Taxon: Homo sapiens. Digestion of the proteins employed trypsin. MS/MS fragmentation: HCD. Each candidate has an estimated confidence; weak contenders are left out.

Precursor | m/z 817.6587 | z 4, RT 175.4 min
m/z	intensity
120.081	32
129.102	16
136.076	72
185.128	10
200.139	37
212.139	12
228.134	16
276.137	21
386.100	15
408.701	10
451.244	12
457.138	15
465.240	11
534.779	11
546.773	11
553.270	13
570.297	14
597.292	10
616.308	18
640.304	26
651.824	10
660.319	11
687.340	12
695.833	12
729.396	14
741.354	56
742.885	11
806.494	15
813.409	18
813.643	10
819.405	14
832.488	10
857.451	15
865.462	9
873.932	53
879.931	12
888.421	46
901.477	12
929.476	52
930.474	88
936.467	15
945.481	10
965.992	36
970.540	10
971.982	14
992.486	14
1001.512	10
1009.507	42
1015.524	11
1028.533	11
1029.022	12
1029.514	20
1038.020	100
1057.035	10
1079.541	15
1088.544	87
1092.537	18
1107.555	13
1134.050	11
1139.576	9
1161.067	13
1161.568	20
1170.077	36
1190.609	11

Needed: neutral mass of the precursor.
Mass (neutral) 3266.606 Da, computed as (m/z − 1.00728) × 4.

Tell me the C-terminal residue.
Arginine [R].

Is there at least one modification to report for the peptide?
Yes. What should be reported: oxidation on M1.

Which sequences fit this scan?
M[Oxidation]KPLDGSALYTGSALDFVRNNLFTSSAGYR [99%]

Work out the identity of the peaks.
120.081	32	Imm-F
129.102	16	?
136.076	72	Imm-Y
185.128	10	int(AL)
200.139	37	int(NL-CO)
212.139	12	b2-CH4SO
228.134	16	int(NL)
276.137	21	b2
386.100	15	?
408.701	10	b8++
451.244	12	?
457.138	15	?
465.240	11	b9++
534.779	11	?
546.773	11	b10++
553.270	13	y5
570.297	14	?
597.292	10	b11++
616.308	18	?
640.304	26	y6
651.824	10	?
660.319	11	b13-H2O++
687.340	12	?
695.833	12	b14-H2O++
729.396	14	?
741.354	56	y7
742.885	11	y13++
806.494	15	?
813.409	18	prec-NH3++++
813.643	10	?
819.405	14	?
832.488	10	?
857.451	15	?
865.462	9	?
873.932	53	y15++
879.931	12	?
888.421	46	y8
901.477	12	a9
929.476	52	b9
930.474	88	y16++
936.467	15	?
945.481	10	?
965.992	36	y17++
970.540	10	?
971.982	14	?
992.486	14	?
1001.512	10	y9
1009.507	42	y18++
1015.524	11	?
1028.533	11	?
1029.022	12	y19-H2O++
1029.514	20	y19-NH3++
1038.020	100	y19++
1057.035	10	?
1079.541	15	y20-H2O++
1088.544	87	y20++
1092.537	18	b10
1107.555	13	?
1134.050	11	b21++
1139.576	9	?
1161.067	13	y21-H2O++
1161.568	20	y21-NH3++
1170.077	36	y21++
1190.609	11	b22++

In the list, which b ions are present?
b2, b8, b9, b10, b11, b21 and b22.